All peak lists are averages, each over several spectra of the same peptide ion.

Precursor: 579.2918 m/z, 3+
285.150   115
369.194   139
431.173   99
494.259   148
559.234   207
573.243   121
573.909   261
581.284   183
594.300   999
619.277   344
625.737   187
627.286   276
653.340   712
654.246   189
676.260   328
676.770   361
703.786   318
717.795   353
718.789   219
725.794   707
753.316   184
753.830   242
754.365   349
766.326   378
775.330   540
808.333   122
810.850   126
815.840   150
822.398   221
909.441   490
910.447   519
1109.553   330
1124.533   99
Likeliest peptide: DLSDPVSISDIPGAGHR - 0.90
PTMs: none; Theoretical neutral mass: 1734.8537 Da; Matched intensity: 42%; Residues whose order the peaks leave open: D1-L2, S3-D4, P5-V6, S7-I8, D10-I11, P12-A14, G15-R17
Fragment annotation: 369.194 y3, 431.173 b4, 594.300 y6, 627.286 b6, 653.340 y13 2+, 754.365 y15 2+, 822.398 y8, 909.441 y9, 910.447 y9 M+1, 1109.553 y11, 1124.533 b11-H2O

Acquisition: In terms of species, the sample is from Zea mays. Precursor fragmentation: CID.